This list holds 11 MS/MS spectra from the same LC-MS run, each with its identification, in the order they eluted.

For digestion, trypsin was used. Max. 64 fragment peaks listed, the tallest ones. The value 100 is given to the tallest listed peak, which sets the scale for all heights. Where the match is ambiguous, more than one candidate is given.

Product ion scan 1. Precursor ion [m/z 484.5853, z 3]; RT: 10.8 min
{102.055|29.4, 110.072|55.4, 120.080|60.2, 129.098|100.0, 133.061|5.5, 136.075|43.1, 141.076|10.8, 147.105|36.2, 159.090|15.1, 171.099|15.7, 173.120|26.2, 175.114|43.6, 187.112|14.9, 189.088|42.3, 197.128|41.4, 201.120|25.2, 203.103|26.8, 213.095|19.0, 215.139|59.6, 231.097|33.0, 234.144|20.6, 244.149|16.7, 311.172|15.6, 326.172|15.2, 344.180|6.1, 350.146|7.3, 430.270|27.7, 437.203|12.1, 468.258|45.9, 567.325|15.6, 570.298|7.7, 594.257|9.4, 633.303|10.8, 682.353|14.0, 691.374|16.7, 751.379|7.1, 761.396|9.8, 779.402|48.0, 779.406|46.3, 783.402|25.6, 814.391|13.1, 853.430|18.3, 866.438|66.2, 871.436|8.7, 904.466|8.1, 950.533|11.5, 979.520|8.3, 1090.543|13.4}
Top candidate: ELTELSPDHPVSK
P(correct): 99%
Close rivals: nothing close
Modifications: none | Monoisotopic mass: 1450.7304 Da
Ion assignments:
- 102.055: a1
- 110.072: immonium H
- 215.139: a2
- 234.144: y2
- 326.172: b3-H2O
- 344.180: b3
- 350.146: PDH internal
- 430.270: y4
- 567.325: y5
- 633.303: PDHPVS internal
- 682.353: y6
- 761.396: y7-H2O
- 779.406: y7
- 866.438: y8
- 979.520: y9
- 1090.543: y10-H2O

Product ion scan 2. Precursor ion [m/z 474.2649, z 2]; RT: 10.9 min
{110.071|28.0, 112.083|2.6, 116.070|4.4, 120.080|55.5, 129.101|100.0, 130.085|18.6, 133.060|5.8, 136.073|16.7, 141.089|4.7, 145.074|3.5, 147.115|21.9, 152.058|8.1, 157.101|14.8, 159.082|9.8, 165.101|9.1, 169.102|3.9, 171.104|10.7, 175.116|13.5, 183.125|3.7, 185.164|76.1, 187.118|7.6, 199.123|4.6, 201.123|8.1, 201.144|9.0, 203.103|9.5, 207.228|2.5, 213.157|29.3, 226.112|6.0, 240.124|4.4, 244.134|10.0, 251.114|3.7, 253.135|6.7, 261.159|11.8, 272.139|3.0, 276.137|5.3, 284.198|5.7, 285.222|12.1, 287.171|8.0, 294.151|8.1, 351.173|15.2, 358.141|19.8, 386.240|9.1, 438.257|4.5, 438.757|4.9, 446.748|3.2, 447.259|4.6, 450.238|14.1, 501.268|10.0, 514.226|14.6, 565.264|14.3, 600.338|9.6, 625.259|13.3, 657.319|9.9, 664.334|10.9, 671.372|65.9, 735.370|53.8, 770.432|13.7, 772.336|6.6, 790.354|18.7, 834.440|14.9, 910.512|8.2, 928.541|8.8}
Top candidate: IVAVDVGM[Oxidation]K
P(correct): 99%
Close rivals: nothing close
Modifications: oxidation on M8 | Monoisotopic mass: 946.5158 Da
Ion assignments:
- 129.101: y1-H2O
- 130.085: y1-NH3
- 147.115: y1
- 185.164: a2
- 213.157: b2
- 276.137: y2-H2O
- 284.198: b3
- 287.171: y3-CH4SO
- 294.151: y2
- 351.173: y3
- 386.240: y4-CH4SO
- 450.238: y4
- 501.268: y5-CH4SO
- 565.264: y5
- 600.338: y6-CH4SO
- 664.334: y6
- 671.372: y7-CH4SO
- 735.370: y7
- 834.440: y8

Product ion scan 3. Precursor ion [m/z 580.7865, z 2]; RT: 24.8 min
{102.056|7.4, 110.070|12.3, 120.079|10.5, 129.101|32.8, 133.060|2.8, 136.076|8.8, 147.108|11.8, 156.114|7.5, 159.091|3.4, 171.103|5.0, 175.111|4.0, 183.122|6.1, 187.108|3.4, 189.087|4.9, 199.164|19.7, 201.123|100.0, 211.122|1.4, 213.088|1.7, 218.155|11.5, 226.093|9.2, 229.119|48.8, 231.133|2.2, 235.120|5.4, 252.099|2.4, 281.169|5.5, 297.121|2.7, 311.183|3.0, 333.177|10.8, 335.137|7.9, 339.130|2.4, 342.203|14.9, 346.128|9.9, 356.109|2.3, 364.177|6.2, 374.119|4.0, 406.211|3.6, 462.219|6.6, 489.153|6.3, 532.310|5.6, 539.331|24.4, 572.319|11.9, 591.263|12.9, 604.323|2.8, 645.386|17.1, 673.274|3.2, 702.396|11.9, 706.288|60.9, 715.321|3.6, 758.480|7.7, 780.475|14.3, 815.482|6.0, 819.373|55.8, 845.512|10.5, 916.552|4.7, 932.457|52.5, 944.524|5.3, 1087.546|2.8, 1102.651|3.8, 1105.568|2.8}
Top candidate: DILIDEEDAK
P(correct): 99%
Close rivals: nothing close
Modifications: none | Monoisotopic mass: 1159.5608 Da
Ion assignments:
- 102.056: immonium E
- 129.101: y1-H2O
- 201.123: a2
- 229.119: b2
- 333.177: y3
- 342.203: b3
- 356.109: DEE-H2O internal
- 374.119: DEE internal
- 462.219: y4
- 591.263: y5
- 706.288: y6
- 819.373: y7
- 932.457: y8

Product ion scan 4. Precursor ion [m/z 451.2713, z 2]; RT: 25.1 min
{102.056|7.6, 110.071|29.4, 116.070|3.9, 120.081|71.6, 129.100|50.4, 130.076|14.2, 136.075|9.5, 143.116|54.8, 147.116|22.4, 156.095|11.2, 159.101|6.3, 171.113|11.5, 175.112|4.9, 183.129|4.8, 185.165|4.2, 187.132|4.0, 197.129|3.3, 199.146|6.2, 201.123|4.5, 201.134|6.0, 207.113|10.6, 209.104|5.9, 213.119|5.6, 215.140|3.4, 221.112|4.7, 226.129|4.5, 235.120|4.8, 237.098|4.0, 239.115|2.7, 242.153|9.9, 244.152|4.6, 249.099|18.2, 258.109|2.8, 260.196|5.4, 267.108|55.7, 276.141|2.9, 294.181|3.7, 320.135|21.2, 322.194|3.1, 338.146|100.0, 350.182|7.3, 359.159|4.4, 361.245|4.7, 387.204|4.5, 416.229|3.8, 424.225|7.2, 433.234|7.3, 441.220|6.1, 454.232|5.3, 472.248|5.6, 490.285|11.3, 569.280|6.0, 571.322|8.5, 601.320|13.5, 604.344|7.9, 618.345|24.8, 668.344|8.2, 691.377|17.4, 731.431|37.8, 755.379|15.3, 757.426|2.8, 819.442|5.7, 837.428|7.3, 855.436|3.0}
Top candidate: GLLQETIK
P(correct): 99%
Close rivals: nothing close
Modifications: none | Monoisotopic mass: 900.5280 Da
Ion assignments:
- 102.056: immonium E
- 129.100: y1-H2O
- 143.116: a2
- 147.116: y1
- 171.113: b2
- 260.196: y2
- 361.245: y3
- 490.285: y4
- 601.320: y5-NH3
- 618.345: y5
- 731.431: y6

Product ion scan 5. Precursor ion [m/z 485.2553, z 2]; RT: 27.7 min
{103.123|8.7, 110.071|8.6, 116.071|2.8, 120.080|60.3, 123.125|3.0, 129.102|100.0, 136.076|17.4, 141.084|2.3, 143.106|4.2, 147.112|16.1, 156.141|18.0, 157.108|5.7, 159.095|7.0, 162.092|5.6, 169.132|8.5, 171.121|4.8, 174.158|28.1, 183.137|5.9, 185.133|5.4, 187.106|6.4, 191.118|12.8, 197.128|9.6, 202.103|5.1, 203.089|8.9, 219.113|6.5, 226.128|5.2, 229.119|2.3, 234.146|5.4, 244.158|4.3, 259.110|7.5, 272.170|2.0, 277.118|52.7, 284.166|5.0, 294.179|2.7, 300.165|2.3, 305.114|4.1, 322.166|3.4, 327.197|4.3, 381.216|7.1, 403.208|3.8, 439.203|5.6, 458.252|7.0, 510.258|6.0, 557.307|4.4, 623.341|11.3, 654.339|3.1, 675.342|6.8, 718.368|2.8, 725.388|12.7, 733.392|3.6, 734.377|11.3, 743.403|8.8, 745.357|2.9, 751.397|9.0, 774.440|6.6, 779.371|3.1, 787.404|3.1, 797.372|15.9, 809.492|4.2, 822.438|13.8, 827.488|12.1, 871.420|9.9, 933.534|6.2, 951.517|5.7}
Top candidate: FAQLEFSK
P(correct): 99%
Close rivals: nothing close
Modifications: none | Monoisotopic mass: 968.4967 Da
Ion assignments:
- 120.080: immonium F
- 129.102: y1-H2O
- 147.112: y1
- 191.118: a2
- 219.113: b2
- 234.146: y2
- 381.216: y3
- 403.208: y7-NH3++
- 510.258: y4
- 623.341: y5
- 718.368: b6-H2O
- 733.392: y6-H2O
- 734.377: y6-NH3
- 751.397: y6
- 822.438: y7

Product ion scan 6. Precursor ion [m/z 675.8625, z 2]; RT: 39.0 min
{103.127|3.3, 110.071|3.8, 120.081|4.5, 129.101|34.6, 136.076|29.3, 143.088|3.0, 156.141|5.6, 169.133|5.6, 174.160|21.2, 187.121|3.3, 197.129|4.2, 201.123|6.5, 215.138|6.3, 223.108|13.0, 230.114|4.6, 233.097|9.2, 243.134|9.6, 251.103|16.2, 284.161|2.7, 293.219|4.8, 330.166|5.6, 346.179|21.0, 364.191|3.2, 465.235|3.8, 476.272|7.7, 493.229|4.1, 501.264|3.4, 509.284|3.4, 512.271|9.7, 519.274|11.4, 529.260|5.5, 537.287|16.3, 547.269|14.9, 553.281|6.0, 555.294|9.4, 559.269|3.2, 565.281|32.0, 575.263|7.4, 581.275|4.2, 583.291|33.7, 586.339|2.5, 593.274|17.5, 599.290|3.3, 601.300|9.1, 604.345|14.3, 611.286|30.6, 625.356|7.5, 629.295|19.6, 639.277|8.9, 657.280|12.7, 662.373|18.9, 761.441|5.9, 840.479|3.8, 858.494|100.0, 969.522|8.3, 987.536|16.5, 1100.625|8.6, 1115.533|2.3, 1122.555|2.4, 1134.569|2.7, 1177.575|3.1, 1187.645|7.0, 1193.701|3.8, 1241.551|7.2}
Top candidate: YSLEPVSVELSK
P(correct): 99%
Close rivals: nothing close
Modifications: none | Monoisotopic mass: 1349.7078 Da
Ion assignments:
- 129.101: y1-H2O
- 136.076: immonium Y
- 223.108: a2
- 251.103: b2
- 284.161: PVS internal
- 330.166: SLE internal
- 346.179: b3-H2O
- 364.191: b3
- 465.235: a4
- 476.272: y4
- 493.229: b4
- 512.271: PVSVE internal
- 625.356: PVSVEL internal
- 662.373: y6
- 761.441: y7
- 840.479: y8-H2O
- 858.494: y8
- 969.522: y9-H2O
- 987.536: y9
- 1100.625: y10
- 1187.645: y11

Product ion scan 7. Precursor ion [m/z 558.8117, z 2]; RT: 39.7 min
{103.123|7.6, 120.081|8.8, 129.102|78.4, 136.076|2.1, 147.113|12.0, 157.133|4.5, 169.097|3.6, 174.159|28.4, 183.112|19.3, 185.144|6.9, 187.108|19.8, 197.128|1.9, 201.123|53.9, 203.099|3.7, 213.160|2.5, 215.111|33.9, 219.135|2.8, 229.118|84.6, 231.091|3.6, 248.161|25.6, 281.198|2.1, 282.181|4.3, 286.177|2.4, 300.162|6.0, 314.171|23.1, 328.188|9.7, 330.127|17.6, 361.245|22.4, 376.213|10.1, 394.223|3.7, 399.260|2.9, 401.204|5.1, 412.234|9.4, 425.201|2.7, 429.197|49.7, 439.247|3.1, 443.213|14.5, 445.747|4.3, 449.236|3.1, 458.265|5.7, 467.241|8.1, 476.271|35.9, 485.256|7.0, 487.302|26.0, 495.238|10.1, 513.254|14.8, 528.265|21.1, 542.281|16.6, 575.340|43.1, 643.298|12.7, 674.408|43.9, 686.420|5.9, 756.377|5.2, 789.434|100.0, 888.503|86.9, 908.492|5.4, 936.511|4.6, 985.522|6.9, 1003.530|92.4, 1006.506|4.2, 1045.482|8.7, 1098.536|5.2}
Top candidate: IDVDVVDITK
P(correct): 99%
Close rivals: nothing close
Modifications: none | Monoisotopic mass: 1115.6074 Da
Ion assignments:
- 129.102: y1-H2O
- 147.113: y1
- 201.123: a2
- 229.118: b2
- 248.161: y2
- 314.171: VDV internal
- 328.188: b3
- 330.127: DVD internal
- 361.245: y3
- 425.201: b4-H2O
- 429.197: DVDV internal
- 443.213: b4
- 458.265: y4-H2O
- 476.271: y4
- 542.281: b5
- 575.340: y5
- 674.408: y6
- 756.377: b7
- 789.434: y7
- 888.503: y8
- 985.522: y9-H2O
- 1003.530: y9

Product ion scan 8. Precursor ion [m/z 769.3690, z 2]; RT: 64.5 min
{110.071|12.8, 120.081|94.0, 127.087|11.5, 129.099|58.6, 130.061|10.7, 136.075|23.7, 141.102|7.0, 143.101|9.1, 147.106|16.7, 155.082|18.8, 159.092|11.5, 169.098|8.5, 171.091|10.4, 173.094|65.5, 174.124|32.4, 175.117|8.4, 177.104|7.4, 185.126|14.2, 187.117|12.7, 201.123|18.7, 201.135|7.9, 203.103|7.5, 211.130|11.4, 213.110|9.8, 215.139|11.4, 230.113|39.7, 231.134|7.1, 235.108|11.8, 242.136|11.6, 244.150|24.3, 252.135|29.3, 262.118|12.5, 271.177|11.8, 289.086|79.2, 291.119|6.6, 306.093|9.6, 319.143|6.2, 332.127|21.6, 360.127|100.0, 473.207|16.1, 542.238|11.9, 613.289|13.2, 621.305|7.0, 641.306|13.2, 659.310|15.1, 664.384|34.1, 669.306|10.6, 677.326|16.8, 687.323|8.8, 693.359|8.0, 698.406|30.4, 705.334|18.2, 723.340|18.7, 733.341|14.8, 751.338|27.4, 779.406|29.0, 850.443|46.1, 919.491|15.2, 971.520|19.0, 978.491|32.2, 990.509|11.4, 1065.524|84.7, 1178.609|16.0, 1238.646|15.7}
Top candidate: [Acetyl]-MDALSEANGTFALR
P(correct): 90%
Close rivals: nothing close
Modifications: acetylation on the N-terminus | Monoisotopic mass: 1536.7242 Da
Ion assignments:
- 120.081: immonium F
- 175.117: y1
- 271.177: y2-NH3
- 289.086: b2
- 332.127: a3
- 360.127: b3
- 473.207: b4
- 542.238: b5-H2O
- 664.384: y6
- 978.491: y9
- 1065.524: y10
- 1178.609: y11

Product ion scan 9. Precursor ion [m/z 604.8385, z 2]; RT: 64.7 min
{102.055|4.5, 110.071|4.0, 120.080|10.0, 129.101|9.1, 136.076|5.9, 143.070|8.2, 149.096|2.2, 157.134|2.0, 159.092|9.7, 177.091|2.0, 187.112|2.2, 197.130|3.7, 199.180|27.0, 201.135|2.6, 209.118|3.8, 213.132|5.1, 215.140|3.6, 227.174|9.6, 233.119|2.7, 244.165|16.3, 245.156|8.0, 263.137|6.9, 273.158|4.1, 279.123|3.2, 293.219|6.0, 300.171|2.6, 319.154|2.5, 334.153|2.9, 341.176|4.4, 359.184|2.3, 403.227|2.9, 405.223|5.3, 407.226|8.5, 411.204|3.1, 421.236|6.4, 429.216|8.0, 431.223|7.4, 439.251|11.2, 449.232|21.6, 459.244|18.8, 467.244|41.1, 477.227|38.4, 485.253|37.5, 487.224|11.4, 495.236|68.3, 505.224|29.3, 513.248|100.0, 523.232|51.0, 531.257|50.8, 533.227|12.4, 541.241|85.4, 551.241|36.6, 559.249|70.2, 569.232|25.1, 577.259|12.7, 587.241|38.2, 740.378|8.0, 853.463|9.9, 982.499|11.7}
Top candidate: LLEIWFYPK
P(correct): 90%
Close rivals: nothing close
Modifications: none | Monoisotopic mass: 1207.6641 Da
Ion assignments:
- 102.055: immonium E
- 120.080: immonium F
- 129.101: y1-H2O
- 136.076: immonium Y
- 159.092: immonium W
- 199.180: a2
- 227.174: b2
- 244.165: y2
- 407.226: y3
- 740.378: y5
- 853.463: y6
- 982.499: y7

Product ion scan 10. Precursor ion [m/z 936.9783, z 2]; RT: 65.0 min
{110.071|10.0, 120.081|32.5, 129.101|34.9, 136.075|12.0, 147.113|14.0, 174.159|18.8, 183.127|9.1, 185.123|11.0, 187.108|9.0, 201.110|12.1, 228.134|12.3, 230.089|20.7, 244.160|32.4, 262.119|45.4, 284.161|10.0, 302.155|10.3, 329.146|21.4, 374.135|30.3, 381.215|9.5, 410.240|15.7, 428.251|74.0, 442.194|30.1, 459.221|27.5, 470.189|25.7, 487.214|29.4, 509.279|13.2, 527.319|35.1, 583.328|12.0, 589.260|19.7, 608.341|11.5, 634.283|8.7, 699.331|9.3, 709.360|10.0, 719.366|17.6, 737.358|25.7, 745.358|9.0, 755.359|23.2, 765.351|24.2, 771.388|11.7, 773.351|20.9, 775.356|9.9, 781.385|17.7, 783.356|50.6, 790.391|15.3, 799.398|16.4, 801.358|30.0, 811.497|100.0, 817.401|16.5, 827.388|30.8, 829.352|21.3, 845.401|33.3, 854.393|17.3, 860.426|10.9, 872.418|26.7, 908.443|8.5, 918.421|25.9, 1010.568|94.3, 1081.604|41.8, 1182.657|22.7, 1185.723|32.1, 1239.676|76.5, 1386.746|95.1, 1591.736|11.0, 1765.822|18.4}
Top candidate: GSDNIFGTAPWSIVPSPK
P(correct): 99%
Close rivals: nothing close
Modifications: none | Monoisotopic mass: 1871.9418 Da
Ion assignments:
- 120.081: immonium F
- 129.101: y1-H2O
- 147.113: y1
- 284.161: VPS internal
- 374.135: b4
- 381.215: VPSP internal
- 410.240: y4-H2O
- 428.251: y4
- 459.221: a5
- 470.189: b5-NH3
- 487.214: b5
- 527.319: y5
- 583.328: PWSIV internal
- 634.283: b6
- 1010.568: y9
- 1081.604: y10
- 1182.657: y11
- 1239.676: y12
- 1386.746: y13

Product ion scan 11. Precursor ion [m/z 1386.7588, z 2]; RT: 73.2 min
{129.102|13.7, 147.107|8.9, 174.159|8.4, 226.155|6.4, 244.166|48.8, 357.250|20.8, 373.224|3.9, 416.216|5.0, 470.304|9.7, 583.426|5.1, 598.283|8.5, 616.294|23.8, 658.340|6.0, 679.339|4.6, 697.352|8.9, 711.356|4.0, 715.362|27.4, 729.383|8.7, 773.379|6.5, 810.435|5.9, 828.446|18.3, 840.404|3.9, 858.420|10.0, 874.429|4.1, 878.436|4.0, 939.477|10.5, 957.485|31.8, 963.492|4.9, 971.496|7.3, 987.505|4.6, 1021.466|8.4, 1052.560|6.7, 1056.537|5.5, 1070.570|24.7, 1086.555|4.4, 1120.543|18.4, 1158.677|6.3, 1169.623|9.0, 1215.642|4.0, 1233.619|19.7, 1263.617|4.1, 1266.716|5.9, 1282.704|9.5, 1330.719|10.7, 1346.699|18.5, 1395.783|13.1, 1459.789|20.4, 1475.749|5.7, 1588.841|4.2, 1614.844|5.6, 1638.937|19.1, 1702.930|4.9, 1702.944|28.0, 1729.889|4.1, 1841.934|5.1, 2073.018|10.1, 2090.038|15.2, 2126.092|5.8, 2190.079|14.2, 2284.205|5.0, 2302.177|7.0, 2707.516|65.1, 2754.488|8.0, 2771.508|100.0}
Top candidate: VAESTQVLELPFKGDDITM[Oxidation]VLILPK
P(correct): 90%
Close rivals: nothing close
Modifications: oxidation on M19 | Monoisotopic mass: 2771.5031 Da
Ion assignments:
- 129.102: y1-H2O
- 226.155: y2-H2O
- 244.166: y2
- 357.250: y3
- 373.224: PFK internal
- 416.216: STQV internal
- 583.426: y5
- 598.283: b6-H2O
- 616.294: b6
- 697.352: b7-H2O
- 715.362: b7
- 810.435: b8-H2O
- 828.446: b8
- 939.477: b9-H2O
- 957.485: b9
- 963.492: b18-H2O++
- 1052.560: b10-H2O
- 1070.570: b10
- 1086.555: b20-H2O++
- 1158.677: y10
- 1330.719: y12
- 1588.841: y14-NH3
- 1614.844: b15
- 1638.937: y15-CH4SO
- 1702.944: y15
- 1729.889: b16
- 2073.018: b19-H2O
- 2126.092: b20-CH4SO
- 2190.079: b20